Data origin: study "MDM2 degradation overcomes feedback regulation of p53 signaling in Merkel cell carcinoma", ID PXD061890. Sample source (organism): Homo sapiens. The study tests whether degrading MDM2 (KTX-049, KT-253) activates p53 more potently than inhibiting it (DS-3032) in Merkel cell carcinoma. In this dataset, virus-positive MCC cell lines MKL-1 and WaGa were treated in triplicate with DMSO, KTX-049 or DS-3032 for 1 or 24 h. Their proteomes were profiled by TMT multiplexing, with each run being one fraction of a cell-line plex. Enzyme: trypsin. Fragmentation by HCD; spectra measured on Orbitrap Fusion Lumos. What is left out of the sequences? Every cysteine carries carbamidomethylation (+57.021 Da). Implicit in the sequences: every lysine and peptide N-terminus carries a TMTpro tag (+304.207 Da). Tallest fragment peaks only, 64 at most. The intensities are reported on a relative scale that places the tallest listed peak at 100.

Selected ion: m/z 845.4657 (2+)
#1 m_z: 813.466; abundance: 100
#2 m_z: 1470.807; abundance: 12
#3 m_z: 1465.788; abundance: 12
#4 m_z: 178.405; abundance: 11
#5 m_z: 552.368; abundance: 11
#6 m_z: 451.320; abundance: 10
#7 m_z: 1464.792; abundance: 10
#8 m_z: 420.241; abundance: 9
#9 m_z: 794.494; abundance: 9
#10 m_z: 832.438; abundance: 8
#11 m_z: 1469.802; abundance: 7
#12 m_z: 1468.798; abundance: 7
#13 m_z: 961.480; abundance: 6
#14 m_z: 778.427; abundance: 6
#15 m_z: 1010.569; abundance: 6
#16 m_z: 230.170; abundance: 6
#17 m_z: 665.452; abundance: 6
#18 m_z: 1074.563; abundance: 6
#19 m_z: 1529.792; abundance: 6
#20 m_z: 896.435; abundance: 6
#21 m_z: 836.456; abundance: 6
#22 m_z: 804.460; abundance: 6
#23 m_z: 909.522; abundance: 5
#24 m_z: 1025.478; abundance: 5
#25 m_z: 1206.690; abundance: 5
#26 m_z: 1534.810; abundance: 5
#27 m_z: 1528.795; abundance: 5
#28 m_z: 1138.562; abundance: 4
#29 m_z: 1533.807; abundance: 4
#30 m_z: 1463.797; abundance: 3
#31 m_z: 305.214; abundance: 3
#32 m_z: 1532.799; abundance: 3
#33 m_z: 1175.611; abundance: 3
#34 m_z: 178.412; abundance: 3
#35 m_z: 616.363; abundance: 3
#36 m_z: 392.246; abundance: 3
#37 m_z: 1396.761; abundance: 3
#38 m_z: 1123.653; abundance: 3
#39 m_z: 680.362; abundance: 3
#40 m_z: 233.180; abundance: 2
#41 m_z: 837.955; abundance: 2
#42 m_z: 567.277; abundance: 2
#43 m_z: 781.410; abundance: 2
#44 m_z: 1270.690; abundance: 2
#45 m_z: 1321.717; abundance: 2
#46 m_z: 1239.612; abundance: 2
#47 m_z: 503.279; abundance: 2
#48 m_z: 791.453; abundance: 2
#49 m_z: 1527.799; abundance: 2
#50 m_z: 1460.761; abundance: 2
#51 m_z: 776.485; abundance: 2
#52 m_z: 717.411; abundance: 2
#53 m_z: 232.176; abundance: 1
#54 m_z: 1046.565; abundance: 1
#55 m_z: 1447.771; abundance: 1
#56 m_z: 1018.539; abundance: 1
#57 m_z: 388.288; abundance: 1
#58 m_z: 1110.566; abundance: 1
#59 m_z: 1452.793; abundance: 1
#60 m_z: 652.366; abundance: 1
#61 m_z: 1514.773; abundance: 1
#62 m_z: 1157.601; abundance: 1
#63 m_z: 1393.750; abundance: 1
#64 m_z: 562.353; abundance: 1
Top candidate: DM(ox)LTDEITK
Estimated confidence: very strong, 99%
Molecular formula: C60[13C]14H126N12[15N]4O25S; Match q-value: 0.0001; Protein match: Focadhesin (FOCAD, Q5VW36); Measured neutral mass: 1688.917 Da; Order taken from the database: none
Peaks accounted for: y1 = 451.320, y2 = 552.368, y3 = 665.452, y4 = 794.494, y5 = 909.522, y6 = 1010.569, y7 = 1123.653, y8 = 1270.690, b1 = 420.241, b2 = 567.277, b3 = 680.362, b4 = 781.410, b5 = 896.435, b6 = 1025.478, b7 = 1138.562, b8 = 1239.612, y4-18 = 776.485, y8-64 = 1206.690, b2-64 = 503.279, b3-64 = 616.363, b4-64 = 717.411, b5-64 = 832.438, b6-64 = 961.480, b7-64 = 1074.563, b8-64 = 1175.611, a1 = 392.246, a3 = 652.366, a7 = 1110.566, prec-64^2 = 813.466, prec-18^2 = 836.456, whole tag = 305.214